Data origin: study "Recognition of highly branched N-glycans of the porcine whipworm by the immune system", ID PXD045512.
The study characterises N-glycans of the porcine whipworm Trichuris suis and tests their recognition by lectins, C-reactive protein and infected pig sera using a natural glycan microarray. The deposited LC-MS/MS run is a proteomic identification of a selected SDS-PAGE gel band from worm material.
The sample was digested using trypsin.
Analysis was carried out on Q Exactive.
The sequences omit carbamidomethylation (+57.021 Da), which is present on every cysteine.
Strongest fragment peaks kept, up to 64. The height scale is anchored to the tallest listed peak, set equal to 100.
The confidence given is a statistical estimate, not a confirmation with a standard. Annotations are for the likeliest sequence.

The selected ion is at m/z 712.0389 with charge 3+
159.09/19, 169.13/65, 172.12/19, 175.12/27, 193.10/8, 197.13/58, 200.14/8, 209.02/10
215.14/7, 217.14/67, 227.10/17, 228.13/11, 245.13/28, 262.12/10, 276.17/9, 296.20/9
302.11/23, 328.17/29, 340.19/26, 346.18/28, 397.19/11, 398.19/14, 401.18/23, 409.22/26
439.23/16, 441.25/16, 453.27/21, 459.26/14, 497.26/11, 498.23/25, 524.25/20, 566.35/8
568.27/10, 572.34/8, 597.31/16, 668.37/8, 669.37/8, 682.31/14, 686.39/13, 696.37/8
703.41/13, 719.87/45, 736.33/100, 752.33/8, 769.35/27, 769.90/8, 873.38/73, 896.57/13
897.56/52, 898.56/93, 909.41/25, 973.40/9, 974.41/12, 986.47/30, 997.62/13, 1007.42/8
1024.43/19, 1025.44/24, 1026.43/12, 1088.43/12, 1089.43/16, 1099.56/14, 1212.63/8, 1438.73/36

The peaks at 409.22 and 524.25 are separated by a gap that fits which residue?
Gap 115.03: aspartate (D), residue mass 115.03.

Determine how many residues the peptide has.
Residue count: 18.

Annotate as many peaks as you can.
736.33 -> y6 | 873.38 -> y7 | 169.13 -> a2 | 197.13 -> b2 | 719.87 -> y12++ | 1438.73 -> y12 | 986.47 -> y8 | 175.12 -> y1 | 340.19 -> int(PEL) | 409.22 -> y3 | 498.23 -> int(PVWD) | 401.18 -> int(VWD) | 453.27 -> int(PELL) | 524.25 -> y4 | 159.09 -> W immonium | 597.31 -> b5 | 1099.56 -> y9 | 703.41 -> int(PELLIH) | 296.20 -> b3 | 1212.63 -> y10 | 668.37 -> a6 | 696.37 -> b6 | 566.35 -> int(PELLI)

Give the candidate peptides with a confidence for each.
VPVWDVPELLIHPDDYAR
Probability: 0.99
Probably co-isolated: M[+15.9949]LPFTILNIDGMSNEYTR (3+, m/z 711.01): 276.17 -> y2 | 439.23 -> y3 | 568.27 -> y4 | 682.31 -> y5 | 769.35 -> y6